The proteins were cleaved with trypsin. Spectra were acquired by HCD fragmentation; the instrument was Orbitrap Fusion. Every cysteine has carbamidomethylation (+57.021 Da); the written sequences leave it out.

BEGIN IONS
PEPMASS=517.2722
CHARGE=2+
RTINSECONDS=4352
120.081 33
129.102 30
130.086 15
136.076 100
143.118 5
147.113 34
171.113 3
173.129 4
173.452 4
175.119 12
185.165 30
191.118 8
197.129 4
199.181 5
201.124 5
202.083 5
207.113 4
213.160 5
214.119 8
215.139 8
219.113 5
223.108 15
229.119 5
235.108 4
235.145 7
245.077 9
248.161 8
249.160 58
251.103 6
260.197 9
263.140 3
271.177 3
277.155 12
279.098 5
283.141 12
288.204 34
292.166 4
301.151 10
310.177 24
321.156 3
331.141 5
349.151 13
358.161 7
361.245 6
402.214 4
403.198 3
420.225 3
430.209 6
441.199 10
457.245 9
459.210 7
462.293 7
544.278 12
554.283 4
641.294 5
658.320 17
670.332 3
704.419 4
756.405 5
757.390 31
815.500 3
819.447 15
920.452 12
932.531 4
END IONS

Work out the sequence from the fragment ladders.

Since the precursor at m/z 517.2722 has charge 2+, its neutral mass is 1032.530 Da.

y series, C-terminal end first, starting from the mass of water plus a proton (19.018):
y1 147.113: +128.095 = K
y2 310.177: +163.064 = Y
y3 457.245: +147.068 = F
y4 544.278: +87.033 = S
y5 658.320: +114.042 = N
y6 757.390: +99.070 = V
y7 920.452: +163.062 = Y
Step from the last y ion to MH+: 113.09 = L/I

Matched peptide: LYVNSFYK. Calculated mass: 1032.528 Da. Telling L from I takes more than these masses.

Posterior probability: 99%
Matched peaks: {"147.113": "y1", "310.177": "y2", "457.245": "y3", "544.278": "y4", "658.320": "y5", "757.390": "y6", "920.452": "y7", "277.155": "b2", "129.102": "y1-H2O", "130.086": "y1-NH3", "292.166": "y2-H2O", "641.294": "y5-NH3", "249.160": "a2", "202.083": "internal NS", "207.113": "internal SF-CO", "214.119": "internal VN", "235.108": "internal SF", "235.145": "internal YV-CO", "263.140": "internal YV", "283.141": "internal VNS-H2O", "301.151": "internal VNS", "331.141": "internal NSF-H2O", "349.151": "internal NSF", "120.081": "imm. F", "136.076": "imm. Y"}
Probably mixed in: VLDELTLTK, charge 2, m/z 516.30; its peaks: b2 213.160, y2 248.161, y3 361.245, y4 462.293, y6 704.419, y7 819.447, y8 932.531